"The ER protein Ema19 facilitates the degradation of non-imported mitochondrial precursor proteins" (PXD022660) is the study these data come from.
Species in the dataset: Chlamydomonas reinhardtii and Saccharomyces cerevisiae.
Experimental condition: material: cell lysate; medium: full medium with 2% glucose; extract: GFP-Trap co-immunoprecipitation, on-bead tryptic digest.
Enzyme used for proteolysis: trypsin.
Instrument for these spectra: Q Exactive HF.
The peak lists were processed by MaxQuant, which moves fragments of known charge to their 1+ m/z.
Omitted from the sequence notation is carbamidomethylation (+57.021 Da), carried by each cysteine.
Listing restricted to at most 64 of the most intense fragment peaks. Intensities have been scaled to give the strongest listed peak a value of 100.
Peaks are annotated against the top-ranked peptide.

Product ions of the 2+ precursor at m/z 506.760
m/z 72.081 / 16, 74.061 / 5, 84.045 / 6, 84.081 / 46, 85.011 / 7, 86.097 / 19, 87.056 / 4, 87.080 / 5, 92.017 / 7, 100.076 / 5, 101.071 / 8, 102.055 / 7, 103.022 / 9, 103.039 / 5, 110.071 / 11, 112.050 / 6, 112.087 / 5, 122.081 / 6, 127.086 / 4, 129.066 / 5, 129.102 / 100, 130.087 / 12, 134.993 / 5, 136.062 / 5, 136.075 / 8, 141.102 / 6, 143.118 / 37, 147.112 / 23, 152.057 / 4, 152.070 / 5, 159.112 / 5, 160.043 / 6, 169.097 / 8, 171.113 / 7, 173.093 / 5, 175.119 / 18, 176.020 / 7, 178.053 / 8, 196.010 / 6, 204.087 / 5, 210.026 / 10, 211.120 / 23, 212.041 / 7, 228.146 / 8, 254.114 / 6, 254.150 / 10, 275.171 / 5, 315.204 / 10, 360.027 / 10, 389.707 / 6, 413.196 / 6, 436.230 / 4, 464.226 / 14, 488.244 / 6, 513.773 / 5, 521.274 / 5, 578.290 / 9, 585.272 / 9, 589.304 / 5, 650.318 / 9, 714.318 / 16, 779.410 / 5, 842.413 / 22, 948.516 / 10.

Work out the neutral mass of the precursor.
Multiplying (m/z − 1.00728) by 2 gives a neutral mass of 1011.505 Da.

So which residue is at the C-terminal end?
Lysine, i.e. K.

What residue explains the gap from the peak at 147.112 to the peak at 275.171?
The interval measures 128.059 and matches glutamine (Q), residue mass 128.059.

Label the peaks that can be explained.
147.112 y1, 275.171 y2, 585.272 y4, 714.318 y5, 842.413 y6, 171.113 b2, 129.102 y1-H2O, 130.087 y1-NH3, 521.274 y4-CH4SO, 650.318 y5-CH4SO, 413.196 y6-NH3++, 143.118 a2, 84.045 imm. E-H2O, 84.081 imm. K-NH3, 86.097 imm. L/I, 101.071 imm. Q, 102.055 imm. E, 136.075 imm. Y

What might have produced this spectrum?
GLKEYM[+15.9949]QK
Posterior probability: 99%
Not ruled out: none close

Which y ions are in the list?
y1, y2, y4, y5 and y6.

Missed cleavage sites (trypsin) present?
n = 1; after K3.

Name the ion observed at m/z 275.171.
m/z 275.171 is due to y2, that is, the last 2 residues (QK), charge 1+.

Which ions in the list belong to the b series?
b2.